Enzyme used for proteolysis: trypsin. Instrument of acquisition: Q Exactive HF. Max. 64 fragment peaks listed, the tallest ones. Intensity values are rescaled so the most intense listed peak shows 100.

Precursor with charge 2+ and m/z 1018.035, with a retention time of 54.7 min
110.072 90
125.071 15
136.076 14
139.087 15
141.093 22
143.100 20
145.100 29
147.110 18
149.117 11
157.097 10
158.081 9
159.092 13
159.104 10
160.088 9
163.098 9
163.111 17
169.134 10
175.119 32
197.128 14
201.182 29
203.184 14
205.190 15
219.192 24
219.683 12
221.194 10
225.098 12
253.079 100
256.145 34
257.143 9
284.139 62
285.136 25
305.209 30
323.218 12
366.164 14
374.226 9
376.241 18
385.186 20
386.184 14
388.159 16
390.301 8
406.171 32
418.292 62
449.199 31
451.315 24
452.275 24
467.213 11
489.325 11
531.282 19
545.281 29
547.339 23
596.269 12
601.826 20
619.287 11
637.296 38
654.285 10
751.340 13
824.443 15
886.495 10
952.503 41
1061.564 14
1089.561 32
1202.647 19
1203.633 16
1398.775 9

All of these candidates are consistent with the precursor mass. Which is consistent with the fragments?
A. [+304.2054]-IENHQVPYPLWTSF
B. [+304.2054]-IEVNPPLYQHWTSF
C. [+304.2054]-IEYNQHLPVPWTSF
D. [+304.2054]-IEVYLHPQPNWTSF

C, peptide [+304.2054]-IEYNQHLPVPWTSF.

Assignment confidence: 99%
Ion assignments: 110.072: imm. H | 136.076: imm. Y | 159.092: imm. W | 385.186: PWT internal | 390.301: a1 | 406.171: YNQ internal | 418.292: b1 | 547.339: b2 | 601.826: b7++ | 619.287: y5-H2O | 637.296: y5 | 824.443: b4 | 952.503: b5 | 1061.564: a6 | 1089.561: b6 | 1202.647: b7 | 1398.775: b9